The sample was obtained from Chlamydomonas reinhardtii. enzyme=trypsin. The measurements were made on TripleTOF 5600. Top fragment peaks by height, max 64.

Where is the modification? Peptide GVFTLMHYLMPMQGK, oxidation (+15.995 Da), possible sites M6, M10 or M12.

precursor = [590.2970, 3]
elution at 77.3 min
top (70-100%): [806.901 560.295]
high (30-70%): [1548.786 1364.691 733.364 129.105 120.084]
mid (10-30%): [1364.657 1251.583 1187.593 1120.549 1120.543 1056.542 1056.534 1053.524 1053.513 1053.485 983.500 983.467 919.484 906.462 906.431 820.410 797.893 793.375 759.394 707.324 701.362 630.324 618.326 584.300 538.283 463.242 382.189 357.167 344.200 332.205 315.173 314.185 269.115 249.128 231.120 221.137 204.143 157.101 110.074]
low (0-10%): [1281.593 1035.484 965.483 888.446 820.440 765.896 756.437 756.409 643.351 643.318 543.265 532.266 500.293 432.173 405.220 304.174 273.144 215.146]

M10 bears the modification, and the peptide is GVFTLMHYLM[Oxidation]PMQGK. Ion(s) y4+ at 463.242 and y5+ at 560.295: match for M10, no match for M12. M10, not M6, is consistent with y6+ at 707.324, y8+ at 983.467 and y9+ at 1120.543.

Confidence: 99%
Peak labels:
- 463.242: y4+
- 560.295: y5+
- 707.324: y6+
- 820.410: y7+
- 983.467: y8+
- 1120.543: y9+
- 1251.583: y10+
- 1364.657: y11+
- 733.364: y12++
- 806.901: y13++
- 157.101: b2+
- 304.174: b3+
- 405.220: b4+
- 314.185: y3-H2O+
- 315.173: y3-NH3+
- 543.265: y5-NH3+
- 919.484: y8-CH4SO+
- 1056.542: y9-CH4SO+
- 1187.593: y10-CH4SO+
- 701.362: y12-CH4SO++
- 1548.786: y13-CH4SO+
- 797.893: y13-H2O++
- 500.293: b5-H2O+
- 129.105: a2+
- 584.300: p-H2O+++
- 249.128: int. FT
- 357.167: int. PMQ
- 432.173: int. MHY
- 110.074: imm H
- 120.084: imm F